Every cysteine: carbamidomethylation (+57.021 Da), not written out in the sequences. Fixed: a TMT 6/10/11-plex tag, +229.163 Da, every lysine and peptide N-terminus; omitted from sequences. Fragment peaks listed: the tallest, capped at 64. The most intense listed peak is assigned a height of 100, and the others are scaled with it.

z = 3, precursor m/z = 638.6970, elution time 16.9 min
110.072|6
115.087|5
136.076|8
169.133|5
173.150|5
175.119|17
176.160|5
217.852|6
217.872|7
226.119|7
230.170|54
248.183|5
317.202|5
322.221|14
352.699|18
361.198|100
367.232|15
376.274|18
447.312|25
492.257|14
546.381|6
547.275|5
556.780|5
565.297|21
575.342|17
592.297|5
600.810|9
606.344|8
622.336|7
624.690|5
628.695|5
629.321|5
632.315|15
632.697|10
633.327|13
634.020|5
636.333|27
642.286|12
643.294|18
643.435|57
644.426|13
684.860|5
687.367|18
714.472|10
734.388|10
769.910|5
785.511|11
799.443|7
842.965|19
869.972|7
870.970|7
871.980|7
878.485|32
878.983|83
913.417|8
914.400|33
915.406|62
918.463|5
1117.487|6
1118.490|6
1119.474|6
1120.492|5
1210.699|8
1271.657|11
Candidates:
* SGSSRPQAEAAPVAK - 0.99
Modified residues: only the fixed ones
Monoisotopic mass: 1913.0736 Da
Bond coverage: 8 of 14
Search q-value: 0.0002
Observed mass: 1913.069 Da
Stretches of unproven order: G2-R5, P6-E9
Fragment ions: whole tag (230.170), b1 (317.202), y4^2 (322.221), b5^2 (352.699), y1 (376.274), y2 (447.312), b8-NH3^2 (492.257), y3 (546.381), b9-NH3^2 (556.780), b9^2 (565.297), b10-NH3^2 (592.297), b10^2 (600.810), prec-H2O^3 (632.697), b11^2 (636.333), y4 (643.435), b12^2 (684.860), b5-NH3 (687.367), y5 (714.472), b13^2 (734.388), b14^2 (769.910), y6 (785.511), y14^2 (799.443), y10 (1210.699), b11 (1271.657)

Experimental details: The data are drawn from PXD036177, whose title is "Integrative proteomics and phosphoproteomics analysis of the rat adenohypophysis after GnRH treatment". The sample derives from Rattus norvegicus. Sample details: material: adenohypophysis; multiplexed conditions: negative control and GnRH (gonadorelin) treated. Peptides were generated by digestion with trypsin. How were the spectra acquired? On Q Exactive HF, using HCD.